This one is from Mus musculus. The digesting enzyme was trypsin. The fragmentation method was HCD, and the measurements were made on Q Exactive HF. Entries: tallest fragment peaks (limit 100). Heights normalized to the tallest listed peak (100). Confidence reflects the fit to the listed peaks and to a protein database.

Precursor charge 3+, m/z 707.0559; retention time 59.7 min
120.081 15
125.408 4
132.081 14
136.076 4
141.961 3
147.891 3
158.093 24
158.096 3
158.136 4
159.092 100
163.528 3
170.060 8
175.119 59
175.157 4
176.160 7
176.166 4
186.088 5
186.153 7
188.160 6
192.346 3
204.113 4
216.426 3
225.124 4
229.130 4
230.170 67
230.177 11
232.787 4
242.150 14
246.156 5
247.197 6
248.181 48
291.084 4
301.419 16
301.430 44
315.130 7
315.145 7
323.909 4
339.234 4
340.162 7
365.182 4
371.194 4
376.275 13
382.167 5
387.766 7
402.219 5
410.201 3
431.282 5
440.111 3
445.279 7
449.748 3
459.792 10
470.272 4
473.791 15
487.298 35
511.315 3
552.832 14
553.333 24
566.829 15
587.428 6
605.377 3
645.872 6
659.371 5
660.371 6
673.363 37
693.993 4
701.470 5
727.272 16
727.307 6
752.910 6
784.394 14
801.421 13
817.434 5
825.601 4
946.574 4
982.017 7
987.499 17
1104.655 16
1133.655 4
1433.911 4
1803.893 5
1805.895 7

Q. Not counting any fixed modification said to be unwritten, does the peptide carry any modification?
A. Yes, this peptide carries a TMT 6/10/11-plex tag on the N-terminus and a TMT 6/10/11-plex tag on K1.

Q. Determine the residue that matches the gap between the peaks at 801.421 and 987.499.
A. The step is 186.078; tryptophan (W) has residue mass 186.079 and matches it.

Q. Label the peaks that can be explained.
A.
175.12,y1
246.16,y2
487.30,y4
673.36,y6
801.42,y7
987.50,y8
587.43,b1
701.47,b2
445.28,b4 2+
946.57,b5
473.79,b5 2+
566.83,b6 2+
158.09,y1-NH3
229.13,y2-NH3
470.27,y4-NH3
784.39,y7-NH3
315.13,QGE internal
371.19,ELQ internal
159.09,imm. W
230.17,cleaved tag

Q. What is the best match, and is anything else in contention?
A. (tmt)-K(tmt)NTSGWWQGELQAR
Confidence in the match: firm, 99%

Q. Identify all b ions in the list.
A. b1, b2, b4, b5 and b6.

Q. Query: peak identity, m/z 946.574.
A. That's b5 at m/z 946.574, in other words the first 5 residues (KNTSG), charge 1+.

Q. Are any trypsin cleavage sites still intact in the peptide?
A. Total missed: 1 (after K1).

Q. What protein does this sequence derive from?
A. Intersectin-2 (Itsn2, Q9Z0R6), residues 1046 to 1059; the same sequence is also encoded elsewhere (other genes: 1).